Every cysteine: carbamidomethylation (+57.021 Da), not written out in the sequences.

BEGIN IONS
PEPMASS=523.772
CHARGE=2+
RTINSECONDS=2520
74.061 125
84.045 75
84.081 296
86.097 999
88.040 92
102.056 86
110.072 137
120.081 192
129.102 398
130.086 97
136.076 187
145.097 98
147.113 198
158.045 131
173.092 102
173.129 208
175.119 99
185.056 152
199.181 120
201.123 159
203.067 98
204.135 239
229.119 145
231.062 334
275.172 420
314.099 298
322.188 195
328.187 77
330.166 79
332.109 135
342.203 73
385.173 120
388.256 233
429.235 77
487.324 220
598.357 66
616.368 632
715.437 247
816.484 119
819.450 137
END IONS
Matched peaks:
86.097,imm L/I
616.368,y6
275.172,y3
129.102,y1-H2O
231.062,b2
314.099,b3-H2O
84.081,imm K-NH3
715.437,y7
204.135,y2
388.256,y4
487.324,y5
173.129,int. TV-CO
147.113,y1
201.123,int. TV
229.119,int. VE
332.109,b3
74.061,imm T
816.484,y8
203.067,a2
130.086,y1-NH3
88.040,a1
102.056,imm E
330.166,int. TVE
429.235,int. TVEV
328.187,int. VEV
84.045,imm E-H2O
342.203,int. EVI
598.357,y6-H2O
Assignment: N(deam)DTVEVIAGK [0.98]
Mods: deamidation on N1
Elemental formula: C44H75N11O18
Monoisotopic mass: 1045.5292 Da
Backbone bonds with an ion: 8 of 9
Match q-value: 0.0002

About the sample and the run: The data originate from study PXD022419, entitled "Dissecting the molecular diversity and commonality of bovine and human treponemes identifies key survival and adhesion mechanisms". Conditions of this sample: organism: Treponema phagedenis; material: cell pellet. Enzyme: trypsin. Instrument of acquisition: Q Exactive.